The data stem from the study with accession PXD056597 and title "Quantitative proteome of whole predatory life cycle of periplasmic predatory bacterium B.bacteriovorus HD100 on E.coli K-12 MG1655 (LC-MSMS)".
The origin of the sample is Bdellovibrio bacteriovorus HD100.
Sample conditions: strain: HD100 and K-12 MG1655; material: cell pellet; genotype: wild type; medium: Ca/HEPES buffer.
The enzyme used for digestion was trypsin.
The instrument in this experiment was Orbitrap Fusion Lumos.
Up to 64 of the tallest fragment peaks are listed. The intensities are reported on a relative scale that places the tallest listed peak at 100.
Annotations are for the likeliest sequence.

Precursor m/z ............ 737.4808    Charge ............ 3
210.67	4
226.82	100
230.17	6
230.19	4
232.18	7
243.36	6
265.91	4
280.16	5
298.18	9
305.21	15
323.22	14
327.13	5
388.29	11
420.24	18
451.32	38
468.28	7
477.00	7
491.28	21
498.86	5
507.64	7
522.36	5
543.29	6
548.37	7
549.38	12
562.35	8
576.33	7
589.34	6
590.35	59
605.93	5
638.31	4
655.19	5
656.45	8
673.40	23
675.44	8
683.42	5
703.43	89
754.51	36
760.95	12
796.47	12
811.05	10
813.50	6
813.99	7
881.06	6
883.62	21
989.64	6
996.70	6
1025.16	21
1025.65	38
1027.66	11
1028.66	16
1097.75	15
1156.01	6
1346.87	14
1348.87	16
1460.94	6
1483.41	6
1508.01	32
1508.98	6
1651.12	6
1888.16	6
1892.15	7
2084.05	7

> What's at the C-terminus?
K = lysine.

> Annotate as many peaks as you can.
internal PVT-H2O = 280.16, internal PVT = 298.18, cleaved tag = 305.21, b1 = 420.24, y1 = 451.32, b2 = 491.28, y3(2+) = 498.86, y4(2+) = 549.38, a3 = 562.35, b3 = 590.35, y5(2+) = 605.93, y6(2+) = 656.45, a4 = 675.44, b4 = 703.43, y8(2+) = 754.51, y9(2+) = 811.05, y2 = 883.62, y3 = 996.70, y4 = 1097.75, y8 = 1508.01

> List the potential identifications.
(tmtpro)-DAVIPVTITIK(tmtpro)K(tmtpro) [high, 99%]

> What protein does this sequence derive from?
Membrane protein containing HD superfamily hydrolase domain (Bd1486, Q6MMY4), residues 303 to 314.

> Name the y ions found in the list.
y1, y2, y3, y4, y5, y6, y8 and y9.

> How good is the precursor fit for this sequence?
m/z (calc) = 737.4817; error = -1.2 ppm.

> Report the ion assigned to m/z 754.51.
Ion: y8(2+). m/z: 754.51. Corresponds to the last 8 residues (PVTITIKK), charge 2+.